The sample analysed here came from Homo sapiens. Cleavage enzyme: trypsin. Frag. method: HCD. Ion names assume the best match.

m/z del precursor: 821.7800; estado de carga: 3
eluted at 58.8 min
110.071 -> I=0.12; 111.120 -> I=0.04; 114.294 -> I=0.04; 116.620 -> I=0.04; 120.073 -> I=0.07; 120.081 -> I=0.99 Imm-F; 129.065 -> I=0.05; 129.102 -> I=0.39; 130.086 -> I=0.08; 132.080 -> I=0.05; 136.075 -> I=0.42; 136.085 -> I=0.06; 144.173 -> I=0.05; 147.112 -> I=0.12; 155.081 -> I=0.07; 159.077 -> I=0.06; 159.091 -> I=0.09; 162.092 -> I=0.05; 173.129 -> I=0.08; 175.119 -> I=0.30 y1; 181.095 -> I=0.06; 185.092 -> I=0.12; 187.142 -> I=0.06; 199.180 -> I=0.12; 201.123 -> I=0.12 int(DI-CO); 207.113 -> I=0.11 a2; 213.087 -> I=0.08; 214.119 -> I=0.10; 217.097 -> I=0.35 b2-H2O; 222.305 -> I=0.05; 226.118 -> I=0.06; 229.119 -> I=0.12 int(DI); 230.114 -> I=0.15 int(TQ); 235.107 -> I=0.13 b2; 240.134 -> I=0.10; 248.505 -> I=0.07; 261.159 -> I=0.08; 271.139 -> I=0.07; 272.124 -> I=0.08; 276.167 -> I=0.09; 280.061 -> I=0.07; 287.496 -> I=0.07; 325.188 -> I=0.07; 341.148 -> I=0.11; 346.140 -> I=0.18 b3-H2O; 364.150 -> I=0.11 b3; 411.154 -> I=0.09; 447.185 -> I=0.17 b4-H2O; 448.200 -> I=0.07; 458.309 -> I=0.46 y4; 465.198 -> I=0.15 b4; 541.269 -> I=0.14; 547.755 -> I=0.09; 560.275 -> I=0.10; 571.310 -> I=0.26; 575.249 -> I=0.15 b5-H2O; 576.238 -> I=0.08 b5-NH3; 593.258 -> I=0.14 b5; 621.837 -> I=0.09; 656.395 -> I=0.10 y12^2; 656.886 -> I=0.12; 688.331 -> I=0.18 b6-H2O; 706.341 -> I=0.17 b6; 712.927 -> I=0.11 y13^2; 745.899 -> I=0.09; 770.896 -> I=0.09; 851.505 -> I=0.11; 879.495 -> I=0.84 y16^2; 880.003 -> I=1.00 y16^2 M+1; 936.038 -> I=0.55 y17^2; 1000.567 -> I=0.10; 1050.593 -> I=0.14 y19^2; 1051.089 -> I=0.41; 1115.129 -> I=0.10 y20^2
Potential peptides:
1. FSETQIGFEIPRILATSDIAVR - 0.90
Modifications: none | Formula: C111H179N29O34 | Precursor error: +0.5 ppm | Matched intensity: 58% | Backbone bonds with an ion: 9 of 21 | Source protein: Dynein axonemal intermediate chain 7 (DNAI7, Q6TDU7) | Position in protein: 230-251 | Species: Homo sapiens | Measured neutral mass: 2462.318 Da | Stretches of unproven order: F1-S2, G7-E9, P11-D18, I19-V21